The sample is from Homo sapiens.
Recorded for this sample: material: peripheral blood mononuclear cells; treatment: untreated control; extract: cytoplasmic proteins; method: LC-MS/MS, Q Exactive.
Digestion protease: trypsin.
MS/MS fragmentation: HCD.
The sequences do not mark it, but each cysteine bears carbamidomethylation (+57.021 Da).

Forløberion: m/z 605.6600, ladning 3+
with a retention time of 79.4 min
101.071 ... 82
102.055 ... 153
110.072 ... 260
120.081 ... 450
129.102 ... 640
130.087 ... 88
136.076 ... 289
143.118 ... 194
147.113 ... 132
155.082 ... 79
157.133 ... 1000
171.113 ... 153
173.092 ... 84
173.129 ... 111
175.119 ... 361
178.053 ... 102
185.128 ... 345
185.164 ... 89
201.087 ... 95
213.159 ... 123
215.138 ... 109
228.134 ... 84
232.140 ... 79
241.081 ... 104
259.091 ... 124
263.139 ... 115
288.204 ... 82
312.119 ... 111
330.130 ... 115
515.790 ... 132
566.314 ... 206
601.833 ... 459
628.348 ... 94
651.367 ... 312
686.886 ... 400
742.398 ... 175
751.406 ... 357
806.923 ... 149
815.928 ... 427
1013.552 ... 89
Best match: ALEEAVATGTLNLSNRR
How sure: 0.99
Modified residues: none
Calculated mass: 1813.9646 Da
Mass error: -3.6 ppm
Protein match: Leucine-rich repeat and calponin homology domain-containing protein 4 (LRCH4, O75427)
Organism: Homo sapiens
Precursor neutral mass: 1813.958 Da
Peak labels:
101.071 ... 82 n/a
102.055 ... 153 immonium E
110.072 ... 260 n/a
120.081 ... 450 n/a
129.102 ... 640 n/a
130.087 ... 88 n/a
136.076 ... 289 n/a
143.118 ... 194 AV-CO internal
147.113 ... 132 n/a
155.082 ... 79 AT-H2O internal
157.133 ... 1000 a2
171.113 ... 153 AV internal
173.092 ... 84 AT internal
173.129 ... 111 n/a
175.119 ... 361 y1
178.053 ... 102 n/a
185.128 ... 345 b2
185.164 ... 89 n/a
201.087 ... 95 EA internal
213.159 ... 123 n/a
215.138 ... 109 TL internal
228.134 ... 84 LN internal
232.140 ... 79 n/a
241.081 ... 104 EE-H2O internal
259.091 ... 124 EE internal
263.139 ... 115 n/a
288.204 ... 82 n/a
312.119 ... 111 EEA-H2O internal
330.130 ... 115 EEA internal
515.790 ... 132 y9++
566.314 ... 206 y10++
601.833 ... 459 y11++
628.348 ... 94 y5-NH3
651.367 ... 312 y12++
686.886 ... 400 y13++
742.398 ... 175 y6-NH3
751.406 ... 357 y14++
806.923 ... 149 y15-H2O++
815.928 ... 427 y15++
1013.552 ... 89 y9-NH3